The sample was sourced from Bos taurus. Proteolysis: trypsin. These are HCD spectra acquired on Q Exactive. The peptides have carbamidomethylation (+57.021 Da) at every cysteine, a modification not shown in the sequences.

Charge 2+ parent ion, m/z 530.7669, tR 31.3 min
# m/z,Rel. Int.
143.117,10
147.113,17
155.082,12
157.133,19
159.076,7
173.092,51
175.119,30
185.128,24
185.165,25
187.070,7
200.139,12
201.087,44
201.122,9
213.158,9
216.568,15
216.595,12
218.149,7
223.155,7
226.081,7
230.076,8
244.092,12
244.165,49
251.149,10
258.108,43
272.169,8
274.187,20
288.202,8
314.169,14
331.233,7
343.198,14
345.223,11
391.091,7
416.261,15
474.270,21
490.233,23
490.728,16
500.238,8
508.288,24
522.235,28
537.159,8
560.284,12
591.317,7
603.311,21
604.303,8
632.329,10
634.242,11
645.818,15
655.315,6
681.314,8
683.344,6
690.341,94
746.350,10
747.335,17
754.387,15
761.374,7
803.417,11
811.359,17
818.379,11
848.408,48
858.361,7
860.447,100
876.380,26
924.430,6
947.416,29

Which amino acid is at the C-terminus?
Residue: arginine (R).

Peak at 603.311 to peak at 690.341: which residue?
The gap amounts to 87.030; the matching residue is serine (S) at residue mass 87.032.

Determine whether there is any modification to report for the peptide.
No reportable modification.

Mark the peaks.
173.092 a2 | 175.119 y1 | 201.087 b2 | 258.108 b3 | 274.187 y2 | 474.270 y4 | 603.311 y5 | 690.341 y6 | 860.447 y8

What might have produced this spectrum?
AEGLSEAEVR - 99%
Likely also present: IAELCDDPK/2 at m/z 530.75, with 147.113 y1 | 185.128 b2 | 244.165 y2 | 314.169 b3 | 747.335 y6 | 876.380 y7 | 947.416 y8